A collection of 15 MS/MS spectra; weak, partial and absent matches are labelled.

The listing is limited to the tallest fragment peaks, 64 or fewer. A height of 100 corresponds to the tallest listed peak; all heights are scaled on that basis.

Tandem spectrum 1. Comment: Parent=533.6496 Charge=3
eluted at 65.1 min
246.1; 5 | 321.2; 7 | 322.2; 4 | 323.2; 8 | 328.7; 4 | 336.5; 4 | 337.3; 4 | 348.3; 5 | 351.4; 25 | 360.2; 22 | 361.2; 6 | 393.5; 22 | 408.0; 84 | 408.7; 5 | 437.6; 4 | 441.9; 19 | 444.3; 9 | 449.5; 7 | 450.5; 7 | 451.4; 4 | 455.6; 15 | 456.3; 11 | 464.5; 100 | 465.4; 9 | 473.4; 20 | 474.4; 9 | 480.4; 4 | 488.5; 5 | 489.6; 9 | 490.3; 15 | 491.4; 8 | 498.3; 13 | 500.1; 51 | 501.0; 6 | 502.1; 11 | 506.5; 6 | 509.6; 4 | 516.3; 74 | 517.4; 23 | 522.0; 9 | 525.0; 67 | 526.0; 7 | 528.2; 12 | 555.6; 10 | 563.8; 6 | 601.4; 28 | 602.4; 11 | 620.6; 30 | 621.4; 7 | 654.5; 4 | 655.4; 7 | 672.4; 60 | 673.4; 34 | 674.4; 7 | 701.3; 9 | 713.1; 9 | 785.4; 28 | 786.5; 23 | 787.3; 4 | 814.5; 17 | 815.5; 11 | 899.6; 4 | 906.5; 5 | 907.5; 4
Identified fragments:
mz,ion
246.1,y2 +AR
360.2,y3 +N
473.4,y4 +L
601.4,y5 +Q
672.4,y6 +A
785.4,y7 +I
393.5,y7++
555.6,y10++ +PNL
490.3,b2 +(+304.21)-AN
701.3,b4 +PN
351.4,b4++
814.5,b5 +L
408.0,b5++
464.5,b6++ +I
500.1,b7++ +A
563.8,b8++ +Q
620.6,b9++ +L
713.1,b11++ +NA
456.3,y4-NH3
655.4,y6-NH3
348.3,a1
361.2,y3 M+1
474.4,y4 M+1
602.4,y5 M+1
673.4,y6 M+1
815.5,b5 M+1
Possible peptides:
  (+304.21)-ANPNLIAQLNAR (secure, 99%)
Monoisotopic mass: 1597.9225 Da; Share of listed intensity explained: 60%; Bond coverage: 9 of 11

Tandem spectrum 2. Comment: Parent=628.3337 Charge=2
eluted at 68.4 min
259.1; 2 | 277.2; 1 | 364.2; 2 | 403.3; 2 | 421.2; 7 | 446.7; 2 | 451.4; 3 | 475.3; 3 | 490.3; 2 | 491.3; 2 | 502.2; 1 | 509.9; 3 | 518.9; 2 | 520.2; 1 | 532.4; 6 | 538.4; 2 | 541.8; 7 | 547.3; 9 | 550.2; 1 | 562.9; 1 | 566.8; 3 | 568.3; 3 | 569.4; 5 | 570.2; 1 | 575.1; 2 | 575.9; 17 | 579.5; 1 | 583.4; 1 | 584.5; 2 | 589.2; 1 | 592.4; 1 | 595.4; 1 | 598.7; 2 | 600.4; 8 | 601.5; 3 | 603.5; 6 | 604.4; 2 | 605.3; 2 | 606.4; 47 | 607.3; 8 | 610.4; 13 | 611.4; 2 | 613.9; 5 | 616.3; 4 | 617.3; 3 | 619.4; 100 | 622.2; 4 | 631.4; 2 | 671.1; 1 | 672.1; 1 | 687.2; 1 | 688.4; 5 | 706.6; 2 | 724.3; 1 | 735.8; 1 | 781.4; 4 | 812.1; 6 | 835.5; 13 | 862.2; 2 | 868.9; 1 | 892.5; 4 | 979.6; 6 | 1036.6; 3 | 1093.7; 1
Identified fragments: -
Possible peptides: no reliable match

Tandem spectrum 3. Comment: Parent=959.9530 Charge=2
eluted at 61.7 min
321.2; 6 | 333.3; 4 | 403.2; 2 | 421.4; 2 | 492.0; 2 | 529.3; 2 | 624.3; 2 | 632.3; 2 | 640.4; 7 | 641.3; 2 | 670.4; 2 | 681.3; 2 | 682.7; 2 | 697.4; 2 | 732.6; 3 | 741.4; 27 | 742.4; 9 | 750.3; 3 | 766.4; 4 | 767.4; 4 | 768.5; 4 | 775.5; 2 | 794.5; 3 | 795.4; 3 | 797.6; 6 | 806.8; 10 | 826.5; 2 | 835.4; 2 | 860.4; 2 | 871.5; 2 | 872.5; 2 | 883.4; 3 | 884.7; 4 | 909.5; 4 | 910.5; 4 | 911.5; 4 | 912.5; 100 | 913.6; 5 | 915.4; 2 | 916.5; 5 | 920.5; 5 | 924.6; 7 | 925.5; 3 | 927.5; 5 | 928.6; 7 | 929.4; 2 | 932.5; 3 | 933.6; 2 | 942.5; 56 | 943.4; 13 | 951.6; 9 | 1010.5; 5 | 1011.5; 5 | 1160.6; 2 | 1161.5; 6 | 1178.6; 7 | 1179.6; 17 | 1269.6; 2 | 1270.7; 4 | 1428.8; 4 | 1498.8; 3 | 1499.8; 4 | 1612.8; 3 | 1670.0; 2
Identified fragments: -
Possible peptides: unknown

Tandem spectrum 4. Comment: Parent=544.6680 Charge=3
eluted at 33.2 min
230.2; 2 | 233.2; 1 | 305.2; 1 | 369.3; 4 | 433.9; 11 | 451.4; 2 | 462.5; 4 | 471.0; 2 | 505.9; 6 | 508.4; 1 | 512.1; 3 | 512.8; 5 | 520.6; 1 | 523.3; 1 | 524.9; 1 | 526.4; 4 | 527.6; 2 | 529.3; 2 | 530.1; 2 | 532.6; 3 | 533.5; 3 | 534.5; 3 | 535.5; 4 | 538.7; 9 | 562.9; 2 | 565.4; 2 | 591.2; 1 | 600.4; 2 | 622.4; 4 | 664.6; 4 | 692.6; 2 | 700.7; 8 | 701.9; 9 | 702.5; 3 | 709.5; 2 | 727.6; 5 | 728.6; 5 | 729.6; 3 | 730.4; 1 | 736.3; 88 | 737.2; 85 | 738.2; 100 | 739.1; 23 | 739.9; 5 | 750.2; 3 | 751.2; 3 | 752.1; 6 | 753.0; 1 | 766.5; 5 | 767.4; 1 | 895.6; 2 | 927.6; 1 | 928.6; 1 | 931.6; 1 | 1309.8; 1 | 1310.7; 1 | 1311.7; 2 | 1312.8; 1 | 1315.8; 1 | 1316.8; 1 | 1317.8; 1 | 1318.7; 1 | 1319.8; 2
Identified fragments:
mz,ion
622.4,y4
766.5,y6 +GS
369.3,b1++ +(+304.21)-K(+304.21)
433.9,b2++ +E
462.5,b3++ +G
505.9,b4++ +S
534.5,b5++ +G
538.7,parent-H2O+++
767.4,y6 M+1
Possible peptides:
  (+304.21)-K(+304.21)EGSGGGK(+304.21) (probable, 95%)
Monoisotopic mass: 1630.9824 Da; Share of listed intensity explained: 10%; Bond coverage: 5 of 7

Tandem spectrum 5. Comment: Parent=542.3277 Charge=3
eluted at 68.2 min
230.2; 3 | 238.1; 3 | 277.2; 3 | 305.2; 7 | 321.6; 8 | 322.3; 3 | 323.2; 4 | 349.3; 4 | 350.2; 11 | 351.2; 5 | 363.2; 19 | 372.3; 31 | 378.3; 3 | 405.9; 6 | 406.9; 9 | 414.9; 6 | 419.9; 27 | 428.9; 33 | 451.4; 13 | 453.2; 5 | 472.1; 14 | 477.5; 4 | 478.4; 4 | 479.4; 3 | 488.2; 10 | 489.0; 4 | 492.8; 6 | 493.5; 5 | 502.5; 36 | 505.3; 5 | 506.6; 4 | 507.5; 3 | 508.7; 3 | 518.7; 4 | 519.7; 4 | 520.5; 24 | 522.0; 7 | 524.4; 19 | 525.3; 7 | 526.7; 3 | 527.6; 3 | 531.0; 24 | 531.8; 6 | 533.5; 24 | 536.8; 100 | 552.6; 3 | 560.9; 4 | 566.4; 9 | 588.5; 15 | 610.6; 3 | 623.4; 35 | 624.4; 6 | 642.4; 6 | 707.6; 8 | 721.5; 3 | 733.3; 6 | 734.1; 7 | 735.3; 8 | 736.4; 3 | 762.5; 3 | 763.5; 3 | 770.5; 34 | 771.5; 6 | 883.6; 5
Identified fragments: -
Possible peptides: not identified

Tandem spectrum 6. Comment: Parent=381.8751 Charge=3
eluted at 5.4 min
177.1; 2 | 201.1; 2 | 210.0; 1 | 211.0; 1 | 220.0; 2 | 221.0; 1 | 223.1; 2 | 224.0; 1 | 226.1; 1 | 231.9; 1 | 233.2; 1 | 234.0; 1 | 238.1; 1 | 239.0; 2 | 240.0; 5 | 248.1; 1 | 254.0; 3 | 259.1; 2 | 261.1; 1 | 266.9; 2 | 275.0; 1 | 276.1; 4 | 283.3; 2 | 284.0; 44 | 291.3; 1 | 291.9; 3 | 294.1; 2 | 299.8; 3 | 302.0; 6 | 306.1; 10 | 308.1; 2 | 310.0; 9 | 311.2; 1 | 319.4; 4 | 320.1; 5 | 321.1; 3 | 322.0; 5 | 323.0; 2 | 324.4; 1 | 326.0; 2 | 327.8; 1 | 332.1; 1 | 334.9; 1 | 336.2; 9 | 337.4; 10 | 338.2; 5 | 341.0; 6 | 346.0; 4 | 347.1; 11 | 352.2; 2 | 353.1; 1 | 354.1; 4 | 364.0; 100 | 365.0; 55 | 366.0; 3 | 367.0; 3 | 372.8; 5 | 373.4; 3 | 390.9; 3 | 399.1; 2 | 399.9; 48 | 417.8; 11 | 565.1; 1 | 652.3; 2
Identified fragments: -
Possible peptides: unassigned

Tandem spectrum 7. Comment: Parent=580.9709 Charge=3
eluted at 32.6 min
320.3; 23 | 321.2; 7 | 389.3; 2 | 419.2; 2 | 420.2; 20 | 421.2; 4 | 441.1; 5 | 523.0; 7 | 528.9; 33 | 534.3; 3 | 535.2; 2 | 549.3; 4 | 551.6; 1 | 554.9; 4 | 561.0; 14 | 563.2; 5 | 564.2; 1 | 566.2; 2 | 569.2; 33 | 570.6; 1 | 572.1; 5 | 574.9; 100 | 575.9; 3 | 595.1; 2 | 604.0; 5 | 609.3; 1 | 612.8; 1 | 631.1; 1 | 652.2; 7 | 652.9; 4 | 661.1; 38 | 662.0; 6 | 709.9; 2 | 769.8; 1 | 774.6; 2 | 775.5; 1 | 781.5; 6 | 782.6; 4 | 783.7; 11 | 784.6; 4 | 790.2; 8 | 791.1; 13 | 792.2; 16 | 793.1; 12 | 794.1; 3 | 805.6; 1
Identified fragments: -
Possible peptides: no confident match

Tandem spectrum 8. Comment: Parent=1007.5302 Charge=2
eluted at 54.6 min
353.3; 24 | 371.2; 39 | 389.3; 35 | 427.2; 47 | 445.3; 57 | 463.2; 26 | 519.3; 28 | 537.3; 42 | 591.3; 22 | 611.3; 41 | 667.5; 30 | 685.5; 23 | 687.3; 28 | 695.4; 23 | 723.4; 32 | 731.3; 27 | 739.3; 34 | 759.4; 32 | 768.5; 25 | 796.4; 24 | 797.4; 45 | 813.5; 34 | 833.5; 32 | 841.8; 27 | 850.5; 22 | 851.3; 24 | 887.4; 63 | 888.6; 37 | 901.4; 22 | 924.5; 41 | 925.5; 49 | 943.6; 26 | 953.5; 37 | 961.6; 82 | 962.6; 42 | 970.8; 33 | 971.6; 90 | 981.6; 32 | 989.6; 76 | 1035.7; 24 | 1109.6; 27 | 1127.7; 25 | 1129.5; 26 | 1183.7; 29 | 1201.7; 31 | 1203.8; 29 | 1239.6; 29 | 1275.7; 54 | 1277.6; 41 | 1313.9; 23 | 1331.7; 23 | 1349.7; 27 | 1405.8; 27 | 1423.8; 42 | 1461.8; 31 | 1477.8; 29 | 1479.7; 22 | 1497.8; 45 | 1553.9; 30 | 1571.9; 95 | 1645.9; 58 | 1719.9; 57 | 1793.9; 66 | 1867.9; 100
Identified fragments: -
Possible peptides: no reliable match

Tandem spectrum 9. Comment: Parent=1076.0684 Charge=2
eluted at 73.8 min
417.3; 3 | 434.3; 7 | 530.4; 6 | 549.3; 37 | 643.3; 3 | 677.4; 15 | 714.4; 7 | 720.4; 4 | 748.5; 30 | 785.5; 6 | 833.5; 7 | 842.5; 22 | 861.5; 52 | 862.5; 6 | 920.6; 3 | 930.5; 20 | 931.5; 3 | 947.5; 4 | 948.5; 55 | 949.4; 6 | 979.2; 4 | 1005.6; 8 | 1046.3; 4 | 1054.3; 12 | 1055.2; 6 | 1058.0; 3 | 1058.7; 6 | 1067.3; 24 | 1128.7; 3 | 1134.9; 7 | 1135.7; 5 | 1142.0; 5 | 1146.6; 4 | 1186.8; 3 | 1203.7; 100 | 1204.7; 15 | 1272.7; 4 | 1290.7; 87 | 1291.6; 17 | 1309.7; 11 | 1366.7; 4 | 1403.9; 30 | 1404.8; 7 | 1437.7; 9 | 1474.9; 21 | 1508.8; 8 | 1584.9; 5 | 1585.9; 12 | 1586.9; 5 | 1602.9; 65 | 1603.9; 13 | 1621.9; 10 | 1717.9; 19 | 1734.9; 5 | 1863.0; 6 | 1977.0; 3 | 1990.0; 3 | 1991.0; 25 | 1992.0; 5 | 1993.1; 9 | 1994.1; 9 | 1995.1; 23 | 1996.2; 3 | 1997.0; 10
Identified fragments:
mz,ion
417.3,y4
530.4,y5 +L
643.3,y6 +L
714.4,y7 +A
785.5,y8 +A
842.5,y9 +G
1005.6,y10 +Y
1203.7,y12 +PT
1290.7,y13 +S
1403.9,y14 +L
1474.9,y15 +A
1602.9,y16 +Q
1717.9,y17 +D
434.3,b1 +(+304.21)-E
549.3,b2 +D
677.4,b3 +Q
748.5,b4 +A
861.5,b5 +L
948.5,b6 +S
1146.6,b8 +PT
1309.7,b9 +Y
1366.7,b10 +G
1437.7,b11 +A
1508.8,b12 +A
1621.9,b13 +L
1734.9,b14 +L
1863.0,b15 +Q
1977.0,b17 +GG
1186.8,y12-NH3
1272.7,y13-H2O
1584.9,y16-H2O
1585.9,y16-NH3
930.5,b6-H2O
1128.7,b8-H2O
720.4,a4
833.5,a5
920.6,a6
1067.3,parent-H2O++
862.5,b5 M+1
949.4,b6 M+1
1204.7,y12 M+1
1291.6,y13 M+1
1404.8,y14 M+1
1586.9,y16-NH3 M+1
1603.9,y16 M+1
Possible peptides:
  (+304.21)-EDQALSPTYGAALLQGGR (secure, 99%)
Monoisotopic mass: 2150.1292 Da; Share of listed intensity explained: 84%; Bond coverage: 15 of 17

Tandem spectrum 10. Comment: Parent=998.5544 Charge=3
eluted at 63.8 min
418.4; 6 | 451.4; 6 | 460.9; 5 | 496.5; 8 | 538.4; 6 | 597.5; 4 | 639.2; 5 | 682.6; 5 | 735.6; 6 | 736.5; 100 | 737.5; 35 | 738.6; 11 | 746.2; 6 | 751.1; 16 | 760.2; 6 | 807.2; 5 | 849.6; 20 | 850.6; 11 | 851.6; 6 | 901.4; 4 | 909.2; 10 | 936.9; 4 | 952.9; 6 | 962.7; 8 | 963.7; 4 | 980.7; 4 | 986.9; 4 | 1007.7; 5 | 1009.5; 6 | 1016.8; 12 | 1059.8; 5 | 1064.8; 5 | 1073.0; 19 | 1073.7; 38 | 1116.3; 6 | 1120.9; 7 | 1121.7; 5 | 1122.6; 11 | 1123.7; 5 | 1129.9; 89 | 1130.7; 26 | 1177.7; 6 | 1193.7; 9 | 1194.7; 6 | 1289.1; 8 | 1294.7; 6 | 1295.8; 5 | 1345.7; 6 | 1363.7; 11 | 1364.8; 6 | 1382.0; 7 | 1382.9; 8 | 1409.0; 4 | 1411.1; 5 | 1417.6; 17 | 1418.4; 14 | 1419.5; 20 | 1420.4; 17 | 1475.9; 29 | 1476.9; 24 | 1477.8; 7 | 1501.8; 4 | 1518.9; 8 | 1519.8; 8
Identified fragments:
mz,ion
451.4,y1 +K(+304.21)
538.4,y2 +S
736.5,y4 +PT
849.6,y5 +L
962.7,y6 +L
1177.7,y8 +SQ
1475.9,y11 +PSN
807.2,y12++ +H
418.4,b1 +(+304.21)-L
1009.5,b8
1122.6,b9 +L
1193.7,b10 +A
1294.7,b11 +T
1518.9,b13 +SH
760.2,b13++
909.2,b16++ +PSN
1016.8,b18++ +SQ
1073.0,b19++ +L
1129.9,b20++ +L
1363.7,b12-H2O
682.6,b12-H2O++
751.1,b13-H2O++
737.5,y4 M+1
963.7,y6 M+1
1123.7,b9 M+1
1295.8,b11 M+1
1364.8,b12-H2O M+1
1476.9,y11 M+1
1519.8,b13 M+1
Possible peptides:
  (+304.21)-LTSSSASALATSHPSNSQLLPTSK(+304.21) (secure, 99%)
Monoisotopic mass: 2992.6326 Da; Share of listed intensity explained: 61%; Bond coverage: 13 of 23

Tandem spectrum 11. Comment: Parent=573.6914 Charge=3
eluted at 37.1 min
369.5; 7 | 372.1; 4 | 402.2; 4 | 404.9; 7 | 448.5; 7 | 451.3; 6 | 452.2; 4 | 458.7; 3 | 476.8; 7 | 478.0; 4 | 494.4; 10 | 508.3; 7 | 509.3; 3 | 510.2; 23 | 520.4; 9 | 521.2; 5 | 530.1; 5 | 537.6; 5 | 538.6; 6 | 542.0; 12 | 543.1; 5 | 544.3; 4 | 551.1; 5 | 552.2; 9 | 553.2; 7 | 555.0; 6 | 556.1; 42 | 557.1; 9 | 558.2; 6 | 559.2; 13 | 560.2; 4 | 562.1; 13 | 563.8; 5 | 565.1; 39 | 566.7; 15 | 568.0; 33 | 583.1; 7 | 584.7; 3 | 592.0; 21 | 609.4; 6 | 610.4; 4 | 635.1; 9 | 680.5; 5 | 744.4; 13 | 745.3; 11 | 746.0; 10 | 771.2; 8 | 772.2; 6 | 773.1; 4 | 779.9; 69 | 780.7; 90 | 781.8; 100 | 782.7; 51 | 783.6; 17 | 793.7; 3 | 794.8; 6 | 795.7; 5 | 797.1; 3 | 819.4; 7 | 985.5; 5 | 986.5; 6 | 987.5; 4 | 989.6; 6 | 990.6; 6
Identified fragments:
mz,ion
451.3,y1 +K(+304.21)
552.2,y2 +T
609.4,y3 +G
680.5,y4 +A
520.4,b5++
556.1,b6++ +A
635.1,b8++ +GT
780.7,a2
568.0,parent-H2O+++
Possible peptides:
  (+304.21)-K(+304.21)ASGSAGTK(+304.21) (probable, 90%)
Monoisotopic mass: 1718.0508 Da; Share of listed intensity explained: 25%; Bond coverage: 4 of 8

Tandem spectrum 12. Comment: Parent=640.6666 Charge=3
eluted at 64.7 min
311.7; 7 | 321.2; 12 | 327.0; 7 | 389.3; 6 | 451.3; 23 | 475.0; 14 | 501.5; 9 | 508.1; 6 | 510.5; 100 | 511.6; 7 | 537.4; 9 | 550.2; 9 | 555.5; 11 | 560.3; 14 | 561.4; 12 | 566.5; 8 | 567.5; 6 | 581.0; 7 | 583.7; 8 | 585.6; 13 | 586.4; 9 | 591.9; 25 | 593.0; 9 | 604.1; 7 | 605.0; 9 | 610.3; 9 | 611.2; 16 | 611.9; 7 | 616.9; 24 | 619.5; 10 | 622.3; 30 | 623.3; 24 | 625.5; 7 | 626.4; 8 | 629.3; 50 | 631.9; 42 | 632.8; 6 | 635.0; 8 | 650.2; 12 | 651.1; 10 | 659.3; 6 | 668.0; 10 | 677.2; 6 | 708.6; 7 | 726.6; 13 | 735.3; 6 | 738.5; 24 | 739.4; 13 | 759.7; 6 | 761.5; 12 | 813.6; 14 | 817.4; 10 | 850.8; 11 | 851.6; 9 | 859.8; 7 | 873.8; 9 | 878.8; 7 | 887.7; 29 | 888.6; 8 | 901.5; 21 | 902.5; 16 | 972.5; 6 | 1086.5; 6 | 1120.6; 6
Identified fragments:
mz,ion
451.3,y3 +YLR
550.2,y4 +V
738.5,y6 +ST
901.5,y7 +Y
972.5,y8 +A
1086.5,y9 +N
650.2,y11++ +PD
622.3,b3 +(+304.21)-VAM(+15.99)
510.5,b7++
591.9,b8++ +Y
735.3,b11++ +STV
501.5,b7-H2O++
626.4,b9-H2O++
739.4,y6 M+1
Possible peptides:
  (+304.21)-VAM(+15.99)PDNAYSTVYLR (secure, 99%)
Monoisotopic mass: 1918.9783 Da; Share of listed intensity explained: 33%; Bond coverage: 7 of 13

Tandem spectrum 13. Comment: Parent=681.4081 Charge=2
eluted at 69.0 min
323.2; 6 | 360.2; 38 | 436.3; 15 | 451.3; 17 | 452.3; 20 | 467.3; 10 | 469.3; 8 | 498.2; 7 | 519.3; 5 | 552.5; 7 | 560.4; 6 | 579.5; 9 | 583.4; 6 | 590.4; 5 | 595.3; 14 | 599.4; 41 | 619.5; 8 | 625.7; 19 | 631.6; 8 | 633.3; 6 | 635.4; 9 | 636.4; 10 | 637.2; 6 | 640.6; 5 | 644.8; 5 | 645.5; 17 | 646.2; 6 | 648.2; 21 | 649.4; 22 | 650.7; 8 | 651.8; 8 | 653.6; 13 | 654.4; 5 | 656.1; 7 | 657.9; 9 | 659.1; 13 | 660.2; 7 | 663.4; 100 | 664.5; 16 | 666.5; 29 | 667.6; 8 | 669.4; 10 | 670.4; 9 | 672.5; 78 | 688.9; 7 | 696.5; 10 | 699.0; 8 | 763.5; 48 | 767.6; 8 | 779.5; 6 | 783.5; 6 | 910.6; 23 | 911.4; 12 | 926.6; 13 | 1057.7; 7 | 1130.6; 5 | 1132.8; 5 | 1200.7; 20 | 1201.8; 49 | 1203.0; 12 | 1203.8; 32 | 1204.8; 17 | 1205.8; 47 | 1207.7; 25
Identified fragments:
mz,ion
451.3,y1 +K(+304.21)
595.3,y3 +GS
666.5,y4 +A
763.5,y5 +P
910.6,y6 +F
452.3,b1 +(+304.21)-F
599.4,b2 +F
696.5,b3 +P
649.4,y4-NH3
672.5,parent-H2O++
667.6,y4 M+1
Possible peptides:
  (+304.21)-FFPAGSK(+304.21) (favoured, 65%)
  anything else (outside chance, 35%)

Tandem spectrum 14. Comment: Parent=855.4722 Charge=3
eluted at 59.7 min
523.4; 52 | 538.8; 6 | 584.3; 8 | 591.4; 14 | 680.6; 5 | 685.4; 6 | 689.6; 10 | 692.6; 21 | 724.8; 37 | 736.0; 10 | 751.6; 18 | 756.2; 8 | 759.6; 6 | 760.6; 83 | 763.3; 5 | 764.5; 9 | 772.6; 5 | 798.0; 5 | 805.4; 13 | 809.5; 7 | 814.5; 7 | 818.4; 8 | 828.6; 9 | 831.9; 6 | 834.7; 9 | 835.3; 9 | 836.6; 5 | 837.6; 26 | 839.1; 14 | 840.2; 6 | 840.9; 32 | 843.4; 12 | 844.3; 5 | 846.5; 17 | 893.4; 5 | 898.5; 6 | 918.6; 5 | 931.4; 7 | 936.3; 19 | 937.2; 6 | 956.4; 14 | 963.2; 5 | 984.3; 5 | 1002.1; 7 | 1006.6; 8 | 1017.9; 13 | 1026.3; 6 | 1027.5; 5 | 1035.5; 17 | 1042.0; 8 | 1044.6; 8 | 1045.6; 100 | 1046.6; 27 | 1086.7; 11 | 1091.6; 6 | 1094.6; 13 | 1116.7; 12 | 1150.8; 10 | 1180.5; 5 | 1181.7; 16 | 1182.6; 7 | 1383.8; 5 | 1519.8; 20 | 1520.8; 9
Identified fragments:
mz,ion
1045.6,y7
523.4,y7++
1116.7,y8 +A
1383.8,y11 +PVA
692.6,y11++
736.0,y12++ +S
764.5,b5
1094.6,b9
1181.7,b10 +S
591.4,b10++
689.6,b12++ +PV
724.8,b13++ +A
1519.8,b14 +A
760.6,b14++
918.6,b7-H2O
751.6,b14-H2O++
1046.6,y7 M+1
1182.6,b10 M+1
1520.8,b14 M+1
Possible peptides:
  (+304.21)-SDSAVATSASPVAAPPATVEK(+304.21) (probable, 90%)
Monoisotopic mass: 2563.3990 Da; Share of listed intensity explained: 53%; Bond coverage: 6 of 20

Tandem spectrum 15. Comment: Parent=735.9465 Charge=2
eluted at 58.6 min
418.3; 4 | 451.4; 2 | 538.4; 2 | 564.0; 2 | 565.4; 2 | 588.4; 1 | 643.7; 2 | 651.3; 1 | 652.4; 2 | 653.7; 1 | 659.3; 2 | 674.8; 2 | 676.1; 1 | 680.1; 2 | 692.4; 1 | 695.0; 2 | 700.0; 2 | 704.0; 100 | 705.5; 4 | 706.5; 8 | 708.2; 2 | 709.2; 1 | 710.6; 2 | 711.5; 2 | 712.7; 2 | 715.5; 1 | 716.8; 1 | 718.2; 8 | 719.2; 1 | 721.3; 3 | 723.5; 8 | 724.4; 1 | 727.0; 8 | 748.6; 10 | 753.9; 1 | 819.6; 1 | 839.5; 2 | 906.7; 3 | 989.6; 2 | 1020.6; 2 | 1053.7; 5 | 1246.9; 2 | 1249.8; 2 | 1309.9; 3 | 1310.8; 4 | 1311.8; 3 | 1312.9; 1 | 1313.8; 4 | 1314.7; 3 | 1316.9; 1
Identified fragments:
mz,ion
451.4,y1 +K(+304.21)
538.4,y2 +S
748.6,y4 +PL
906.7,y6 +SA
1053.7,y7 +M(+15.99)
418.3,b1 +(+304.21)-L
652.4,b3 +M(+15.99)S
723.5,b4 +A
705.5,b4-H2O
706.5,b4-NH3
727.0,parent-H2O++
724.4,b4 M+1
Possible peptides:
  (+304.21)-LM(+15.99)SAPLSK(+304.21) (secure, 99%)
Monoisotopic mass: 1469.8773 Da; Share of listed intensity explained: 25%; Bond coverage: 6 of 7

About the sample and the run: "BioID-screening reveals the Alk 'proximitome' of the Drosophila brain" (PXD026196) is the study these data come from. Sample from Drosophila melanogaster. Streptavidin pull-down of biotinylated proteins from larval brains, on-bead LysC/trypsin digestion, TMTpro labelling, high-pH reversed-phase fractionation; nanoLC C18 on Orbitrap Fusion Lumos, data-dependent SPS-MS3 reporter quantitation. The sample: material: larval brain; extract: streptavidin pull-down of biotinylated proteins. Protein digestion was performed with trypsin. Fragmentation: CID; instrument: Orbitrap Fusion Lumos. Fragment masses are of low resolution, good to about 0.5 m/z.